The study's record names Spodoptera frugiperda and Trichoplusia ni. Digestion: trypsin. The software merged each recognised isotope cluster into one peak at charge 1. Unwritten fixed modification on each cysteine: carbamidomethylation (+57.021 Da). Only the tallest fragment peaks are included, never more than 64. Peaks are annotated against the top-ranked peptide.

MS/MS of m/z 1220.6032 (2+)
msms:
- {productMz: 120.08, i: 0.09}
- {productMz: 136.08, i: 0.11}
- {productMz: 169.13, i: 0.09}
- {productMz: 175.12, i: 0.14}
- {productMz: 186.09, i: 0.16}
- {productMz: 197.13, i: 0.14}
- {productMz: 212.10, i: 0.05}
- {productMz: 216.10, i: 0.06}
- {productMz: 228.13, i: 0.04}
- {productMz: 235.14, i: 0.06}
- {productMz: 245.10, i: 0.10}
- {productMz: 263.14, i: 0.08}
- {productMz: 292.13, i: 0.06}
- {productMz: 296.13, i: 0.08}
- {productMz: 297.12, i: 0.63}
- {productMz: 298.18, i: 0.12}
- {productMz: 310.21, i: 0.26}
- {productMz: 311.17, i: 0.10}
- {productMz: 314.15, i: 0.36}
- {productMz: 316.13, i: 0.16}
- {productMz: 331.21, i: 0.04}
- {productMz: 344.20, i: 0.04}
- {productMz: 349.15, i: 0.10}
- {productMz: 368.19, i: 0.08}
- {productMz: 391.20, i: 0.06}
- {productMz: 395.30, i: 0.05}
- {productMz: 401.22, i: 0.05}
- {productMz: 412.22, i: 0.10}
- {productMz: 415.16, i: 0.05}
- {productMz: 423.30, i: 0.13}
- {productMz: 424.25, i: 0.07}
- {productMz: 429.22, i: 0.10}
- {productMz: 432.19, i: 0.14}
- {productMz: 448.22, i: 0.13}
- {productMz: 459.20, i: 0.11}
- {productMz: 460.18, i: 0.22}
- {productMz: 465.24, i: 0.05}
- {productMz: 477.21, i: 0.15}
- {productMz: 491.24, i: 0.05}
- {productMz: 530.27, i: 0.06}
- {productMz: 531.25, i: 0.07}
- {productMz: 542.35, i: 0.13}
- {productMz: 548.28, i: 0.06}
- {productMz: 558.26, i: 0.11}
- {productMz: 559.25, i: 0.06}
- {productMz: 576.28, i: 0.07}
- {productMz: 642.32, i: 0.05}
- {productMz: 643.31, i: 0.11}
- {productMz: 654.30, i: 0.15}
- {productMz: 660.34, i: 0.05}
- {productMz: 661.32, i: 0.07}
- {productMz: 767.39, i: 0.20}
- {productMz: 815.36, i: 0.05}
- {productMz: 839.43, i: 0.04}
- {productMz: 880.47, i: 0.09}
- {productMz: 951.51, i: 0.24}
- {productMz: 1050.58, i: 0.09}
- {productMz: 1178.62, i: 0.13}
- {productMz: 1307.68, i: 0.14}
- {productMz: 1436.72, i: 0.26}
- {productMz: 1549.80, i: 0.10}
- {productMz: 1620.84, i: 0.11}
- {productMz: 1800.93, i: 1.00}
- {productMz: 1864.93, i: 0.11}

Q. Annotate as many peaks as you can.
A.
* 175.12 = y1
* 331.21 = y3
* 491.24 = y4
* 654.30 = y5
* 767.39 = y6
* 880.47 = y7
* 951.51 = y8
* 1050.58 = y9
* 1307.68 = y11
* 1436.72 = y12
* 1549.80 = y13
* 1620.84 = y14
* 1864.93 = y16
* 186.09 = b2
* 314.15 = b3
* 477.21 = b4
* 576.28 = b5
* 1800.93 = y16-CH4SO
* 296.13 = b3-H2O
* 297.12 = b3-NH3
* 459.20 = b4-H2O
* 460.18 = b4-NH3
* 558.26 = b5-H2O
* 559.25 = b5-NH3
* 548.28 = a5
* 169.13 = VP-CO internal
* 197.13 = VP internal
* 228.13 = QV internal
* 235.14 = YV-CO internal
* 245.10 = PM[Oxidation] internal
* 263.14 = YV internal
* 292.13 = QY internal
* 316.13 = PM[Oxidation]A internal
* 349.15 = GQY internal
* 391.20 = QYV internal
* 429.22 = PM[Oxidation]AI internal
* 448.22 = GQYV internal
* 136.08 = Imm-Y

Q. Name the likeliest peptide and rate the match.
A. QGQYVPM[Oxidation]AIEEQVAIIYCGVR, 99%

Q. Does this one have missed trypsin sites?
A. No, none.

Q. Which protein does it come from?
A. ATP synthase subunit alpha (LOC118265881, A0A2H1W1X7, Spodoptera frugiperda), residues 474 to 494; the same sequence is also encoded elsewhere (other genes: 1).

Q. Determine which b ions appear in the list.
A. b2, b3, b4 and b5.

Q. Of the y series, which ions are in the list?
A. y1, y3, y4, y5, y6, y7, y8, y9, y11, y12, y13, y14 and y16.